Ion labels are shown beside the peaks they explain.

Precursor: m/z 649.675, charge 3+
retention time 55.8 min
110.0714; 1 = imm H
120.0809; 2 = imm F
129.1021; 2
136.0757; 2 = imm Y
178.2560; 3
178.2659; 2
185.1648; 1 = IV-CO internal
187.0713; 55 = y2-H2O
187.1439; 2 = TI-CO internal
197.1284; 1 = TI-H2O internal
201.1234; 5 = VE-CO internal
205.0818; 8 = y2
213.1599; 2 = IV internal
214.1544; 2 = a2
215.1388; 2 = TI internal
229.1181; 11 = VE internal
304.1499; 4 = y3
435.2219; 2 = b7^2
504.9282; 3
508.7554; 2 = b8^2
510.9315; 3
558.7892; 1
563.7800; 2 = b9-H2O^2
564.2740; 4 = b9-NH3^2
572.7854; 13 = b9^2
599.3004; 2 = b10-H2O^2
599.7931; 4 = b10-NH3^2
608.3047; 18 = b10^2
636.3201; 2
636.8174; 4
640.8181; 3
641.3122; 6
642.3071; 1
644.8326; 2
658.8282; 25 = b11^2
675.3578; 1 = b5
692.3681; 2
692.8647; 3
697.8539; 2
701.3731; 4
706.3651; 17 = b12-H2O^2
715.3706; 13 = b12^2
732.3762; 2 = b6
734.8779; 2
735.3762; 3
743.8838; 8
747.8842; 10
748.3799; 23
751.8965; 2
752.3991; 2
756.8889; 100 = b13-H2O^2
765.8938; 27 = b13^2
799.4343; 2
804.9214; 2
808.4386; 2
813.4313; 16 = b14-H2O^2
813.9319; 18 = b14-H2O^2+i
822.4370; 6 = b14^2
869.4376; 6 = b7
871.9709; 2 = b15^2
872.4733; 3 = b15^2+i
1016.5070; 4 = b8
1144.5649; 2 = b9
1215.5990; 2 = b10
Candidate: QINRYGHFQATITIVEG
Match confidence: 0.99
Alternative assignments: -
Molecular formula: C87H135N25O26
Theoretical neutral mass: 1946.0010 Da
Share of listed intensity explained: 80%
Bond coverage: 11 of 16
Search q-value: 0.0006
Protein match: Transmembrane glycoprotein NMB (GPNMB, Q14956)
Protein's organism: Homo sapiens
Observed mass: 1946.003 Da

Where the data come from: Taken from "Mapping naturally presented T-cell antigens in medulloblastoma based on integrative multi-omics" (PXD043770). Source species: Homo sapiens. Recorded for this sample: material: brain tumor tissue; clinical group: medulloblastoma; extract: HLA class II immunoprecipitation (Tü39 and L243). No protease step here; the peptides were measured undigested. MS/MS on Orbitrap Fusion Lumos, fragmentation by HCD.